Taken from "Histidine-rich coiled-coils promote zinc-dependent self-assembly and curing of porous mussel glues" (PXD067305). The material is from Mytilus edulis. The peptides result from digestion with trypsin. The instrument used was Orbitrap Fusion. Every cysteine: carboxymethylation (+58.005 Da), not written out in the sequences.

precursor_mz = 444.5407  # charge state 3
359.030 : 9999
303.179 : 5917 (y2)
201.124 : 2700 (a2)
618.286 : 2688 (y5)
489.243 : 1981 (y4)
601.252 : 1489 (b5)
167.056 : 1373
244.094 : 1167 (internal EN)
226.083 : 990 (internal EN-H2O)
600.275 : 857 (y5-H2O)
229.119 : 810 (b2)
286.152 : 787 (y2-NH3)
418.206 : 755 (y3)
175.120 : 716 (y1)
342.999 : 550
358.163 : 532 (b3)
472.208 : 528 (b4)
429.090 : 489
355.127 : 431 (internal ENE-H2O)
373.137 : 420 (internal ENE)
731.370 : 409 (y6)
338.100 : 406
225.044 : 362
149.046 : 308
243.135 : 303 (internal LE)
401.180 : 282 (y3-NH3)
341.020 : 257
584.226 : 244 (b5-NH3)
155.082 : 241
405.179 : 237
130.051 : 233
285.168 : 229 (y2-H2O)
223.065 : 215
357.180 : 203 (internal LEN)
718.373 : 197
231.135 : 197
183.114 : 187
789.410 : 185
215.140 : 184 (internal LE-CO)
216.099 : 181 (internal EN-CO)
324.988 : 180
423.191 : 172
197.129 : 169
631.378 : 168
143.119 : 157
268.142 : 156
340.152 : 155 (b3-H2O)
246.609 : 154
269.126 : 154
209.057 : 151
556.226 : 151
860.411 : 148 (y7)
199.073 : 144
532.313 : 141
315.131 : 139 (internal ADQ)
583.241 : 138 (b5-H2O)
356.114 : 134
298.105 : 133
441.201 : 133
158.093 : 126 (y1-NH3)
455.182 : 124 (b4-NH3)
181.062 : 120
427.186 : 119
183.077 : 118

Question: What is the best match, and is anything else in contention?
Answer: DLENELEADQR [0.99]

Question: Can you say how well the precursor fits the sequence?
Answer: Compared with the calculated m/z (444.5406), the error amounts to +0.1 ppm.

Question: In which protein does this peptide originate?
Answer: Paramyosin (MEDL_24660, A0A8S3RM96), residues 748 to 758.

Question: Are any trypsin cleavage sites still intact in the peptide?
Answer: Missed sites: 0.

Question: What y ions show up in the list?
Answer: y1, y2, y3, y4, y5, y6 and y7.